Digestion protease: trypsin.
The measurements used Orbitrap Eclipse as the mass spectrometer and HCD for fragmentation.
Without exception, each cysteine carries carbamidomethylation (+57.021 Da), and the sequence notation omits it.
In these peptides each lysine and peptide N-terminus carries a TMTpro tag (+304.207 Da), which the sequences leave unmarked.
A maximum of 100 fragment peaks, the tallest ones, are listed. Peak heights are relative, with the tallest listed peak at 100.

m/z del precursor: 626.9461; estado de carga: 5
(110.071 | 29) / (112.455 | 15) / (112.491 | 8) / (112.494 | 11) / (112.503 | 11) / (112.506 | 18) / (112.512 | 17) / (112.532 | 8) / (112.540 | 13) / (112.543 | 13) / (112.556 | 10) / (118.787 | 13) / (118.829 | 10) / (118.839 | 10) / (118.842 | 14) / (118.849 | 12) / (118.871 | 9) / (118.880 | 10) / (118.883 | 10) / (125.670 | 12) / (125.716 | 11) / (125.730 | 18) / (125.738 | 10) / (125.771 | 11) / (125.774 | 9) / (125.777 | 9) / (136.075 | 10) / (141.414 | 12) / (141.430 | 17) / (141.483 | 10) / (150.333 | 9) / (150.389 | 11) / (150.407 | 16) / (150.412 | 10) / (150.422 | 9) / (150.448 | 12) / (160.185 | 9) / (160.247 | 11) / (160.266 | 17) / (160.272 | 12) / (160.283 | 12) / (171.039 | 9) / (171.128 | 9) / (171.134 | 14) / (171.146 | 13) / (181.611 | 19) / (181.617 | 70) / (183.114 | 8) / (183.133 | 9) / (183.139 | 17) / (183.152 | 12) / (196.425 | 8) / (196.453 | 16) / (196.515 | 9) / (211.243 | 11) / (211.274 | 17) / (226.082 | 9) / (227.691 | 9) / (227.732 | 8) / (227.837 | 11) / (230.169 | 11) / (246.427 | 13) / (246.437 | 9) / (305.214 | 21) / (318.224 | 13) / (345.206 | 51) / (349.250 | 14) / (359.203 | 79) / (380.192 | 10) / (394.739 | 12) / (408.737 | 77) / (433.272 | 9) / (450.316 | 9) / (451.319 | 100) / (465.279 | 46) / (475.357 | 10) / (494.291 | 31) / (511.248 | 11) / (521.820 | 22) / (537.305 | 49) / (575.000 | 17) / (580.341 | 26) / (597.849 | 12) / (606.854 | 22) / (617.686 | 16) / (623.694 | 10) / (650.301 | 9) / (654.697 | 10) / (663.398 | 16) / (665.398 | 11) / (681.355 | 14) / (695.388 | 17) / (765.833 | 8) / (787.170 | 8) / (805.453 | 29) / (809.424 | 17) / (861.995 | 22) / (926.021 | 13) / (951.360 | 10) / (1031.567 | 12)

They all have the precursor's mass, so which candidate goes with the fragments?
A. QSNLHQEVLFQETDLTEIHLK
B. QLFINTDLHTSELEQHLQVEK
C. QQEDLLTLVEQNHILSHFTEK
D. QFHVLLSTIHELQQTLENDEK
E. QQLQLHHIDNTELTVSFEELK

D = QFHVLLSTIHELQQTLENDEK. Tally of matched b and y ions: 2 for A, 2 for B, 3 for C, 16 for D and 2 for E.

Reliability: 99%
Peak assignments: y1 = 451.32; y3 = 695.39; y4 = 809.42; b1 = 433.27; b2 = 580.34; b3^2 = 359.20; b4^2 = 408.74; b5^2 = 465.28; b6^2 = 521.82; b10^3 = 494.29; b11^2 = 805.45; b11^3 = 537.31; b12^2 = 862.00; b12^3 = 575.00; b13^2 = 926.02; b13^3 = 617.69; b8-H2O^2 = 606.85; b9-H2O^2 = 663.40; b15-H2O^2 = 1031.57; int(IHE) = 380.19; imm H = 110.07; tag ion = 305.21